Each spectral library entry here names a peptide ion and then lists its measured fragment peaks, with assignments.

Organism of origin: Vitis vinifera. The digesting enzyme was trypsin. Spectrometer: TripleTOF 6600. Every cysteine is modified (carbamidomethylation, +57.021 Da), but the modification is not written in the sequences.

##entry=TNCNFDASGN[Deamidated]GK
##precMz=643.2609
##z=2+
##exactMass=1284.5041
M/Z | Int. | annotation
:-: | :-: | :-:
132.809 | 0.333 | 
153.060 | 0.093 | 
188.107 | 0.173 | a2
199.067 | 0.173 | b2-NH3
204.133 | 0.753 | y2
204.144 | 0.173 | 
216.086 | 0.013 | 
216.099 | 0.780 | b2
258.052 | 0.093 | 
274.418 | 0.253 | 
275.084 | 0.253 | int. NC
319.150 | 0.333 | y3
337.103 | 0.093 | 
341.145 | 0.093 | 
358.114 | 0.093 | b3-H2O
359.097 | 0.173 | b3-NH3
376.186 | 0.440 | y4
382.127 | 0.333 | 
399.162 | 0.093 | 
456.115 | 0.093 | 
462.232 | 0.173 | 
463.220 | 0.460 | y5
520.153 | 0.173 | 
527.200 | 0.173 | y10-NH3²⁺
533.263 | 0.173 | 
534.246 | 0.993 | y6
547.160 | 0.093 | 
575.194 | 0.173 | 
631.260 | 0.253 | y7-H2O
649.254 | 0.646 | 
649.271 | 0.807 | y7
649.303 | 0.460 | 
650.292 | 0.253 | 
690.218 | 0.173 | 
778.355 | 0.093 | y8-H2O
795.371 | 0.253 | 
796.353 | 0.360 | y8
796.372 | 0.480 | 
867.268 | 0.093 | 
893.382 | 0.173 | y9-NH3
910.364 | 0.533 | b8
910.384 | 0.567 | y9
1036.377 | 0.093 | 
1052.352 | 0.093 | 
1070.417 | 1.000 | y10
1070.441 | 0.547 | 
1185.470 | 0.173 | 
1195.430 | 0.173 | 
//
Estimated confidence: high